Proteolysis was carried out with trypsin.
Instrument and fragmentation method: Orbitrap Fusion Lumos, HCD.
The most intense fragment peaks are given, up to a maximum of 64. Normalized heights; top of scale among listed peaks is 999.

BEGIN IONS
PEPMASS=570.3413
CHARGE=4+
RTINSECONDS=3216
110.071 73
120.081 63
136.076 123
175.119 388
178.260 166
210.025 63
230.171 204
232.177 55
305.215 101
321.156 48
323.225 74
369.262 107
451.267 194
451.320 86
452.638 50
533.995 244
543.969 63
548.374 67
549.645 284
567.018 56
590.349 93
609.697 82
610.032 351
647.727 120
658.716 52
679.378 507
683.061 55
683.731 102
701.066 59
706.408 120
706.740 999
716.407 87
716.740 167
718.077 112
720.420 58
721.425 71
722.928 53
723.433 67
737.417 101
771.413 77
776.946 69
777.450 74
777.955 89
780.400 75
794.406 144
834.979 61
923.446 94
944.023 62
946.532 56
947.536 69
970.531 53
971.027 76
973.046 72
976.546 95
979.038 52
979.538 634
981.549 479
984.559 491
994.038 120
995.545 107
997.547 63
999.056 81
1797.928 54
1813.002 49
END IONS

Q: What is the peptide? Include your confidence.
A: [+304.2071]-K[+304.2071]WK[+304.2071]EDVELYR
Chance of being right: 0.99

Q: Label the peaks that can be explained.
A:
m/z 136.076: imm(Y)
m/z 175.119: y1
m/z 305.215: intact tag
m/z 321.156: y2-NH3
m/z 369.262: b1^2
m/z 451.267: y3
m/z 452.638: b3^3
m/z 533.995: b5^3
m/z 567.018: b6^3
m/z 610.032: b7^3
m/z 647.727: b8^3
m/z 679.378: y5
m/z 771.413: y9^2
m/z 794.406: y6
m/z 923.446: y7

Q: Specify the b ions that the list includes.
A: b1, b3, b5, b6, b7 and b8.